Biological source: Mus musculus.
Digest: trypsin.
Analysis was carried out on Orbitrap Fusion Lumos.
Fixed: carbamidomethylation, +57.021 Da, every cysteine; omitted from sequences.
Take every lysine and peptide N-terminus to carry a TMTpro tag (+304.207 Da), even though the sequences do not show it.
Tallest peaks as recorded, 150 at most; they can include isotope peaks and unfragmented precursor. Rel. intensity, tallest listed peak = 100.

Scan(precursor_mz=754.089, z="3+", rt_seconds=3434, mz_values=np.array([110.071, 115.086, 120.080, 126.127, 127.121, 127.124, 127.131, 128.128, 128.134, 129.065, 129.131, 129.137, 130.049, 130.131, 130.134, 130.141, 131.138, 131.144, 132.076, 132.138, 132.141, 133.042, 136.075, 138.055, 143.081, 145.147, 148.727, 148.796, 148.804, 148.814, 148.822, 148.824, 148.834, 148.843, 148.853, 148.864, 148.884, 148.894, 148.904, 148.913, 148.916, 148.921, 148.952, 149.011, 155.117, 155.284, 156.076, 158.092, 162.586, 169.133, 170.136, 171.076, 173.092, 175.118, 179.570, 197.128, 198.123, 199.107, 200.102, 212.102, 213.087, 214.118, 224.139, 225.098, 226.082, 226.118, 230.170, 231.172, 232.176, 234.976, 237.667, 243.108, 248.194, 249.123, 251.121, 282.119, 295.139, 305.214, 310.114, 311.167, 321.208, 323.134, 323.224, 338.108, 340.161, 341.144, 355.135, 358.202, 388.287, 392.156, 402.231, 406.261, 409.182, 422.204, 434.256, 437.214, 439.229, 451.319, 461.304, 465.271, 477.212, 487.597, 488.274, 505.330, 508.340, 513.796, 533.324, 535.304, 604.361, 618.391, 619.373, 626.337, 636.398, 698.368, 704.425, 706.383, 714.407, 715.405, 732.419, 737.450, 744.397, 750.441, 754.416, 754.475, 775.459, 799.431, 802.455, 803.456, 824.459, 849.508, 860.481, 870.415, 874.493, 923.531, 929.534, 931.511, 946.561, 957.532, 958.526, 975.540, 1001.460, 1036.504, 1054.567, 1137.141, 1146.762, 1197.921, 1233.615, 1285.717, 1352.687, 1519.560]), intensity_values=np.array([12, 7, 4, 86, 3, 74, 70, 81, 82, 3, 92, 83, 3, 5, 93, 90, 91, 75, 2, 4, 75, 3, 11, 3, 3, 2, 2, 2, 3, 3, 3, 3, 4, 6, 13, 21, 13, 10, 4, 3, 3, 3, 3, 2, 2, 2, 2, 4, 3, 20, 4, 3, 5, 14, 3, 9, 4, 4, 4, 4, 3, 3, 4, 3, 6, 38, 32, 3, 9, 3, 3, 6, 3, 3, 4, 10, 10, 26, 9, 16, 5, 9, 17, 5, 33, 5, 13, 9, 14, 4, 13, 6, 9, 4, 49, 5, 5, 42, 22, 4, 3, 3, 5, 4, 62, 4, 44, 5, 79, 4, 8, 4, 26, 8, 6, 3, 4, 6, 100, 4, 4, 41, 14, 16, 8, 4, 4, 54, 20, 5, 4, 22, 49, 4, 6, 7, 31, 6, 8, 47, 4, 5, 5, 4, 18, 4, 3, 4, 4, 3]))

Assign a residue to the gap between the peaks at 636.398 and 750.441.
A difference of 114.043 is observed; it matches asparagine (N), residue mass 114.043.

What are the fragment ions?
int AA-CO = 115.086; tag reporter = 126.127; tag reporter = 127.121; tag reporter = 127.124; tag reporter = 127.131; tag reporter = 128.128; tag reporter = 128.134; tag reporter = 129.131; tag reporter = 129.137; tag reporter = 130.131; tag reporter = 130.134; tag reporter = 130.141; tag reporter = 131.138; tag reporter = 131.144; tag reporter = 132.138; tag reporter = 132.141; int AA = 143.081; int PV-CO = 169.133; int PV-CO 13C = 170.136; int AT = 173.092; int PV = 197.128; int PQ-CO = 198.123; int TP = 199.107; int AQ = 200.102; int NP = 212.102; int VN = 214.118; int PQ = 226.118; int QN = 243.108; cleaved tag = 305.214; int PQN = 340.161; a1 = 406.261; b1 = 434.256; int PQNP = 437.214; int QNPV = 439.229; y1 = 451.319; y6-NH3^2+ = 465.271; a2 = 505.330; y2 = 508.340; b2 = 533.324; b3 = 604.361; y3-H2O = 618.391; y3-NH3 = 619.373; y3 = 636.398; a4 = 704.425; b4-H2O = 714.407; b4 = 732.419; y4 = 750.441; a5 = 775.459; b5 = 803.456; y5 = 849.508; b6 = 874.493; y6-NH3 = 929.534; y6 = 946.561; b7-H2O = 957.532; b7 = 975.540; y9 = 1285.717

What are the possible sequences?
EVAQAATPQNPVNQGK [99%]

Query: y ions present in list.
y1, y2, y3, y4, y5, y6 and y9.

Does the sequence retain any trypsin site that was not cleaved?
No.

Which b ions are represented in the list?
b1, b2, b3, b4, b5, b6 and b7.